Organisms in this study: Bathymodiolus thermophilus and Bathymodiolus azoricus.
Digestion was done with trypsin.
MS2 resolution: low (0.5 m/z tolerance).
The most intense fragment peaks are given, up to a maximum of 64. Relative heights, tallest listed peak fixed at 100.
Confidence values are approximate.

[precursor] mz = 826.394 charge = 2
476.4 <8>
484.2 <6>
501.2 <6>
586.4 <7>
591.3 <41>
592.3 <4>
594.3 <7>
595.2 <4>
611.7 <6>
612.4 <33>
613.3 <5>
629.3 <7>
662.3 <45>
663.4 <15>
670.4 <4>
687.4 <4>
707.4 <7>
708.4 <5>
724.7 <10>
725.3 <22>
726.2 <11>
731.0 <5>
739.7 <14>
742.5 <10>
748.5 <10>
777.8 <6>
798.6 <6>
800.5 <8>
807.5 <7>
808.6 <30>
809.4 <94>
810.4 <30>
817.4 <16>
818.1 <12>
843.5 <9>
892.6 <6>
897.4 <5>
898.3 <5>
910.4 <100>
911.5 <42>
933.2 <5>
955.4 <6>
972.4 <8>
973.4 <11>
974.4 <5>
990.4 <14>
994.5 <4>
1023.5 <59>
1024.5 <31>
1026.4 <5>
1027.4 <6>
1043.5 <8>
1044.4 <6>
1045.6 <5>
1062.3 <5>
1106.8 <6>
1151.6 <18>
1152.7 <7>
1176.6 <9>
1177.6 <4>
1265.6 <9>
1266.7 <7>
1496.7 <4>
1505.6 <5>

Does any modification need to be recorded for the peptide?
None to report.

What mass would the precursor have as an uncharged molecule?
The neutral mass is 1650.773 Da, from (m/z − 1.00728) × 2.

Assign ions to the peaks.
y4	476.4
b5-NH3	484.2
b5	501.2
y5	591.3
y5 isotope	592.3
b6	629.3
y6	662.3
y6 isotope	663.4
b7-NH3	725.3
b7-NH3 isotope	726.2
b7	742.5
y13++	748.5
y7	809.4
y7 isotope	810.4
prec-H2O++	817.4
b8	843.5
y8-H2O	892.6
y8	910.4
y8 isotope	911.5
b9-H2O	972.4
b9-NH3	973.4
b9-NH3 isotope	974.4
b9	990.4
y9	1023.5
y9 isotope	1024.5
b10-H2O	1043.5
y10	1151.6
y10 isotope	1152.7
b11	1176.6
b11 isotope	1177.6
y11	1265.6
y11 isotope	1266.7
b14	1505.6

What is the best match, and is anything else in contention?
GVDDNQLTFADETVK - confident